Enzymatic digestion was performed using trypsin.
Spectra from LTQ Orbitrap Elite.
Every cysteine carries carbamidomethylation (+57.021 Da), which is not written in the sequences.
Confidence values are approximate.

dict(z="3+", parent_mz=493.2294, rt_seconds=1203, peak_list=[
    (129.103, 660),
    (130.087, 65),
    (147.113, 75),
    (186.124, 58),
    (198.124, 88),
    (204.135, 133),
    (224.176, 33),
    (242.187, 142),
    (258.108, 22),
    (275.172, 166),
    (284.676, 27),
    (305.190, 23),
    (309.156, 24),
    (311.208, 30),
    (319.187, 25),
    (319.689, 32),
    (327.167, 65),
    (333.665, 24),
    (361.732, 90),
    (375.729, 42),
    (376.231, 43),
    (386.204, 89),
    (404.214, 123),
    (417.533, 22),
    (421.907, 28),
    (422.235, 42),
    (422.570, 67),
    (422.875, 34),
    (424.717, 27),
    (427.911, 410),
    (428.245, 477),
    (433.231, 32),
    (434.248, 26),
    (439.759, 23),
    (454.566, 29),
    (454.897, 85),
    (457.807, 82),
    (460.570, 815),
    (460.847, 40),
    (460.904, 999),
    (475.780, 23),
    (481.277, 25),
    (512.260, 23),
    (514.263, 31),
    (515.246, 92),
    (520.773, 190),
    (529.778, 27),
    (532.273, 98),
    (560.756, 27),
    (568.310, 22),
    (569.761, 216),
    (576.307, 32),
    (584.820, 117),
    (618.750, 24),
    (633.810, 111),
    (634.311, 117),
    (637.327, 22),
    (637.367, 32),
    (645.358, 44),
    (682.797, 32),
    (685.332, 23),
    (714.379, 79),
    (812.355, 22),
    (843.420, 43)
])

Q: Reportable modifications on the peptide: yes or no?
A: Yes. Present: phosphorylation on S3 and phosphorylation on S6.

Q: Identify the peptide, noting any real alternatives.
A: LKS[Phospho]KES[Phospho]LQEAGK
ID confidence: secure, 99%

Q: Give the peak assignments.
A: {"129.103": "y1-H2O", "130.087": "y1-NH3", "147.113": "y1", "186.124": "y2-H2O", "204.135": "y2", "224.176": "b2-H2O", "242.187": "b2", "258.108": "int EAG", "275.172": "y3", "284.676": "b5-H3PO4²⁺", "311.208": "b3-H3PO4", "333.665": "b5²⁺", "386.204": "y4-H2O", "404.214": "y4", "424.717": "b7-H3PO4²⁺", "460.570": "parent-H3PO4³⁺", "460.904": "parent-H3PO4³⁺ isotope", "514.263": "y5-H2O", "515.246": "y5-NH3", "532.273": "y5", "569.761": "y10-H3PO4²⁺", "618.750": "y10²⁺", "633.810": "y11-H3PO4²⁺", "634.311": "y11-H3PO4²⁺ isotope", "645.358": "y6", "682.797": "y11²⁺", "714.379": "y7-H3PO4", "812.355": "y7", "843.420": "y8-H3PO4"}

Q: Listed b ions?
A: b2 and b5.